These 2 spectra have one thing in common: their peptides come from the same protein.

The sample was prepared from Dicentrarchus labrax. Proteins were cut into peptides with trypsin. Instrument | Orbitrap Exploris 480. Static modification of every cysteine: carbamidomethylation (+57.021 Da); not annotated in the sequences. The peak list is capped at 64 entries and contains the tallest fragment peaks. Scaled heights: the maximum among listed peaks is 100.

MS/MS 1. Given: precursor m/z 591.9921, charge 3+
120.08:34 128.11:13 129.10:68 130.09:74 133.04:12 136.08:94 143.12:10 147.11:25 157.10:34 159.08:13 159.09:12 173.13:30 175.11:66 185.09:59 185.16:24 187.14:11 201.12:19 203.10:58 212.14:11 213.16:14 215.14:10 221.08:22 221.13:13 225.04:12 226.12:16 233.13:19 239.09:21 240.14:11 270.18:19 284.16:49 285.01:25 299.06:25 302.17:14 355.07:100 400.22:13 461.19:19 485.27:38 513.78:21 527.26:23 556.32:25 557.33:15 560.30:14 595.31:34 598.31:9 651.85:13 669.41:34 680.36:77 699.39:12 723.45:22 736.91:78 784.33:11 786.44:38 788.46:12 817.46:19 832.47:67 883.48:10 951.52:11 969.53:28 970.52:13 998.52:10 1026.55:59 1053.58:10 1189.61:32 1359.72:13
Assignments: immonium Y at 136.08, y2-H2O at 157.10, int(TV-CO) at 173.13, y2 at 175.11, b2-H2O at 185.09, int(VL-CO) at 185.16, int(TV) at 201.12, b2 at 203.10, int(VL) at 213.16, int(PQ) at 226.12, int(VLG) at 270.18, b3-H2O at 284.16, b3 at 302.17, y4 at 400.22, y8++ at 485.27, y9++ at 513.78, y5 at 556.32, y10++ at 595.31, y11++ at 651.85, y6 at 669.41, y12++ at 680.36, y13++ at 736.91, y14++ at 786.44, y7 at 832.47, y8 at 969.53, y9 at 1026.55, y10 at 1189.61, y12 at 1359.72
Best match: TTVLGLYGHYIRPQVG [99%]

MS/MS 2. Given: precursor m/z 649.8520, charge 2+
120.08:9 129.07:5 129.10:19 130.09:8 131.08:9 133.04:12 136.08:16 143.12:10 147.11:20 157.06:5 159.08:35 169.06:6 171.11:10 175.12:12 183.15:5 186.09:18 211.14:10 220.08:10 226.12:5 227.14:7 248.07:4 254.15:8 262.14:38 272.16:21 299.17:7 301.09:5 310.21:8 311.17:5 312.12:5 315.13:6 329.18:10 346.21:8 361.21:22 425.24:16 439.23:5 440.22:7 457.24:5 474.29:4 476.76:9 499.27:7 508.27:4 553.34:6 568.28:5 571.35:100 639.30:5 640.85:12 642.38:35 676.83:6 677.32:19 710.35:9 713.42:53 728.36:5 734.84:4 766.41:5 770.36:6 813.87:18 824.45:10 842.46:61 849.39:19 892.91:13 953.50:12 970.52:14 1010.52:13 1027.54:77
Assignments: y1-H2O at 129.10, y1-NH3 at 130.09, a2 at 131.08, int(GL-CO) at 143.12, y1 at 147.11, b2 at 159.08, int(GL) at 171.11, int(PL-CO) at 183.15, int(GQ) at 186.09, int(PL) at 211.14, b3-H2O at 254.15, y2 at 262.14, b3 at 272.16, int(LGQ) at 299.17, int(PLV) at 310.21, b4-H2O at 311.17, int(GQE) at 315.13, b4 at 329.18, y3 at 361.21, int(PLVD) at 425.24, b5-H2O at 439.23, b5 at 457.24, y4 at 474.29, y9-H2O++ at 476.76, y5-H2O at 553.34, b6-H2O at 568.28, y5 at 571.35, b7-H2O at 639.30, p-H2O++ at 640.85, y6 at 642.38, b8-H2O at 710.35, y7 at 713.42, b8 at 728.36, y8-H2O at 824.45, y8 at 842.46, y9-NH3 at 953.50, y9 at 970.52, y10-NH3 at 1010.52, y10 at 1027.54
Best match: TGLGQEAAPLVDK [99%]

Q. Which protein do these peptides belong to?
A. Apolipoprotein A-II (apoa2, A0A8C4DAE6).

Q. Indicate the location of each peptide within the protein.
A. TGLGQEAAPLVDK (92-104), TTVLGLYGHYIRPQVG (107-122).

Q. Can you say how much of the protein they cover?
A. 29 of 143 residues (20%).